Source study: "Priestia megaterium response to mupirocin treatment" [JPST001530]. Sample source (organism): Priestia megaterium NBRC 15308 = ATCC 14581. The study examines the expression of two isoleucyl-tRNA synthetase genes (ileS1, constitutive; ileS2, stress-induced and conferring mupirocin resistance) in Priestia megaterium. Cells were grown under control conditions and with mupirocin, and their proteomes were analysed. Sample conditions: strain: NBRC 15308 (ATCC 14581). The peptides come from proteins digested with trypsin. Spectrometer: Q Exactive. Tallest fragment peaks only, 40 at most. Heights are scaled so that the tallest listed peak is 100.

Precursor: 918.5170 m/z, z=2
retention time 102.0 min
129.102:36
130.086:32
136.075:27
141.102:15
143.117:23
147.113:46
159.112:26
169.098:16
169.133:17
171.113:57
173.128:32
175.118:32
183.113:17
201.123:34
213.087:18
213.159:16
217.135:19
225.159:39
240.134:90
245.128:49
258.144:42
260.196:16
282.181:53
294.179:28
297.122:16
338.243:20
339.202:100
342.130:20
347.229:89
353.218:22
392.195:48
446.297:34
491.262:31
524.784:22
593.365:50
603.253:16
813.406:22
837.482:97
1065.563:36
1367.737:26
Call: IGLSVSTLNNPFFVSLK
Est. probability: 95%
Modifications: none
Molecular formula: C86H138N20O24
Monoisotopic mass: 1835.0193 Da
Matched intensity: 52%
Source protein: Ribose import binding protein RbsB (BG04_3219, A0A0B6AQ61)
Residues: 40-56
Protein's organism: Priestia megaterium
Fragment annotation:
ion	m/z
y(7)	837.482
internal GLS-H2O	240.134
y(3)	347.229
b(2)	171.113
y(5)	593.365
internal PFF	392.195
y(1)	147.113
internal GLS	258.144
y(1)-H2O	129.102
y(9)	1065.563
y(4)	446.297
y(1)-NH3	130.086
internal PFFV	491.262
a(2)	143.117
b(4)-H2O	353.218
y(2)	260.196